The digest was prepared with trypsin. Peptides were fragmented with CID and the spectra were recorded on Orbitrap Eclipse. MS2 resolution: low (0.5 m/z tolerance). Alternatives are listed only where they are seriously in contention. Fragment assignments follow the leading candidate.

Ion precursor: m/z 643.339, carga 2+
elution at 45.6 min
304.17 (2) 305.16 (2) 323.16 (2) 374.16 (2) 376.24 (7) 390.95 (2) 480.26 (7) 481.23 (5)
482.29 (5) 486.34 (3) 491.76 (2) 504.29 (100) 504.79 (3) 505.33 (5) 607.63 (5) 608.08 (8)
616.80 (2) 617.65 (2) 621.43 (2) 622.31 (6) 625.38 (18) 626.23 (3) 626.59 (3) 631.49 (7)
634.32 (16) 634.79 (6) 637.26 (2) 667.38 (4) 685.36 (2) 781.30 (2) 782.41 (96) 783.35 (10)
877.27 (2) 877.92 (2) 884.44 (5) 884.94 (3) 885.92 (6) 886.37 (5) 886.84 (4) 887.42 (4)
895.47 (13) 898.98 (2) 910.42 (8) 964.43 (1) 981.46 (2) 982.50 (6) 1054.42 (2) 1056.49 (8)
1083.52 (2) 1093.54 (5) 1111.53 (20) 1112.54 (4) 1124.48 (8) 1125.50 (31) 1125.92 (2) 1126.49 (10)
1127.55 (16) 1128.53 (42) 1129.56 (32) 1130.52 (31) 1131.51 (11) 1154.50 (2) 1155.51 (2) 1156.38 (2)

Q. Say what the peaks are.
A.
ion	m/z
y2 +ER	304.17
y7	910.42
b1 +[TMTpro]-A	376.24
b3 +QY	667.38
b5 +DL	895.47
b6 +S	982.50
b7 +E	1111.53
y3-NH3	374.16
b7-H2O	1093.54
y4 or b2	504.29
y6 or b4	782.41
parent-H2O 2+	634.32
b7 isotope	1112.54

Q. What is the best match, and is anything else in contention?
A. [TMTpro]-AQYDLSER
Probability: 0.99

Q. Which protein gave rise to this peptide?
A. Small ribosomal subunit protein uS4 (rpsD, A0A291Q476), residues 59 to 66.

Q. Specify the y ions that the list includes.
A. y2 and y7.

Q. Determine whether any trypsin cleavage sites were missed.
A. It has none.